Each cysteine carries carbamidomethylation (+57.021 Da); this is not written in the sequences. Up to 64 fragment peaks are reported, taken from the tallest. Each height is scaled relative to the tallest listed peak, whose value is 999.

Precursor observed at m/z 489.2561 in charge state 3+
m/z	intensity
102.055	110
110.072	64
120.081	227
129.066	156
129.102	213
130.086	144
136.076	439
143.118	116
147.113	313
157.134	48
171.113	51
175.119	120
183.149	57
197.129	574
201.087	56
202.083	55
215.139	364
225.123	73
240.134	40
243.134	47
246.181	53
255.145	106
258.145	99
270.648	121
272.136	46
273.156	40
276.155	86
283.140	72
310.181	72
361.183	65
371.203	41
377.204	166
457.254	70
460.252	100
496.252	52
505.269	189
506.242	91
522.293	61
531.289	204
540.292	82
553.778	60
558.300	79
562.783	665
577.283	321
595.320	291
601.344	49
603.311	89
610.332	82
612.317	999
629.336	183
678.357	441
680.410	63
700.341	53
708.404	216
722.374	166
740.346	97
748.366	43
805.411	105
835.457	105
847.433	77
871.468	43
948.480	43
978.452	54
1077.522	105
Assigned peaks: a1 (102.055) | y1-18 (129.102) | y1-17 (130.086) | immonium Y (136.076) | y1 (147.113) | AE internal (201.087) | a2 (215.139) | b2-18 (225.123) | b2 (243.134) | y2-18 (258.145) | DR internal (272.136) | y2 (276.155) | VDR internal (371.203) | y3 (377.204) | y8(2+) (505.269) | y4 (506.242) | y9-18(2+) (553.778) | y9(2+) (562.783) | y5 (577.283) | b5-18 (595.320) | y10-18(2+) (603.311) | y10(2+) (612.317) | b6-18 (708.404) | y6 (740.346) | b7-18 (871.468)
Peptide candidates:
1. EIVDRLYAETEK	near certain
Calculated mass: 1464.7460 Da
Precursor mass error: +0.3 ppm
Explained intensity: 55%
Backbone bonds with an ion: 9 of 11
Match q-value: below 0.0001
From protein: Probable extra-cytoplasmic solute receptor (H16_A2980, Q0K7G5)
Residues: 277-288
Protein's organism: Cupriavidus necator
Precursor neutral mass: 1464.746 Da
Order not fixed by the main ion series: E1-I2, R5-L6

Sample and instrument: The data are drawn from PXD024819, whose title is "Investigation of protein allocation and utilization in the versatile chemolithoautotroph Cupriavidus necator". Sample organism: Cupriavidus necator H16. Conditions of this sample: strain: H16 (DSM 428); genome: GCA_000009285.2; material: whole cells; setting: chemostat steady state; medium: minimal medium, ammonium limitation (fructose carbon source); dilution rate: 0.20 per hour. Digestion was done with trypsin. Tandem mass spectra were obtained on Q Exactive HF by means of HCD fragmentation.